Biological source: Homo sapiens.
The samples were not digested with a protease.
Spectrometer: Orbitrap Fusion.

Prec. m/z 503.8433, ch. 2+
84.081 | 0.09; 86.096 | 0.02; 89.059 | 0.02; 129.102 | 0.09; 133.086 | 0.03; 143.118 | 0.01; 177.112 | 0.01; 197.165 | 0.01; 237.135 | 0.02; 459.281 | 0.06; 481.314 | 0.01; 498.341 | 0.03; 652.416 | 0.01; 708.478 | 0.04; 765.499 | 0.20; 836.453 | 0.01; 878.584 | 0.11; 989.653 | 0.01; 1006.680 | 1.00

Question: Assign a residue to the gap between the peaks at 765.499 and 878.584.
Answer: A gap of 113.085 fits leucine or isoleucine (L/I), residue mass 113.084.

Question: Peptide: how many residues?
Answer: Peptide length = 9 residues.

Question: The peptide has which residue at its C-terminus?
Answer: L/I, that is, leucine or isoleucine.

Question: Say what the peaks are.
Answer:
498.341	y4
708.478	y6 +PL
765.499	y7 +G
878.584	y8 +L
481.314	y4-NH3
1006.680	parent
84.081	K-NH3 immonium
86.096	L/I immonium

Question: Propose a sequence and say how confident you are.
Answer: KLGPLPRIL
Confidence: very likely
Close rivals: KLGPLPRLL - long shot

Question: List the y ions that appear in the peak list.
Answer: y4, y6, y7 and y8.

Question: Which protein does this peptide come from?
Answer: Disabled homolog 2-interacting protein (DAB2IP, Q5VWQ8), residues 638 to 646; the same sequence is also encoded elsewhere (other genes: 1).

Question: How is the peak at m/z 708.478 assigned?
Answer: The peak at m/z 708.478 belongs to y6, i.e. the last 6 residues (PLPRIL), charge 1+.